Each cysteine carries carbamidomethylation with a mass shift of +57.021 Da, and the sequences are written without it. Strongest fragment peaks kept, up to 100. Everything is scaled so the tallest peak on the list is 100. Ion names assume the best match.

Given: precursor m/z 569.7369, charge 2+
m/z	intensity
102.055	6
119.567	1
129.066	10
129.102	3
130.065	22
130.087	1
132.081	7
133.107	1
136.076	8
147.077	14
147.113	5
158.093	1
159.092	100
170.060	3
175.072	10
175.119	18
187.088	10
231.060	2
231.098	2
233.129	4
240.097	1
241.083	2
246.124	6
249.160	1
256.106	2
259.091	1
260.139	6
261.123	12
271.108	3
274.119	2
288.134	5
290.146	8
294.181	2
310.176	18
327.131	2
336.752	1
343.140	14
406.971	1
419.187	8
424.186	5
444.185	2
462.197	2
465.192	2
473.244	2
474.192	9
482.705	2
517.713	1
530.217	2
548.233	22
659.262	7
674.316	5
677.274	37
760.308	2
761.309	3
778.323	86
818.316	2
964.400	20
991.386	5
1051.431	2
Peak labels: 102.055 Imm-E, 147.077 a2, 158.093 y1-17, 159.092 Imm-W, 175.072 b2, 175.119 y1, 231.098 int(TE), 241.083 int(EE-18), 246.124 int(SW-28), 256.106 int(SW-18), 259.091 int(EE), 260.139 int(WT-28), 274.119 int(SW), 288.134 int(WT), 290.146 y2, 343.140 b3-18, 419.187 y3, 444.185 b4-18, 462.197 b4, 474.192 y7-17^2, 482.705 y7^2, 517.713 y8-17^2, 530.217 y4-18, 548.233 y4, 659.262 y5-18, 677.274 y5, 760.308 y6-18, 778.323 y6, 964.400 y7, 1051.431 y8
Proposed sequence: SSWTEEEDR
Confidence: confident
Calculated monoisotopic mass: 1137.4574 Da | Matched intensity: 74% | Bond coverage: 8 of 8

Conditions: The origin of the sample is Homo sapiens. The sample: material: cell line. The protein sample was treated with trypsin for digestion. Fragmentation type: HCD.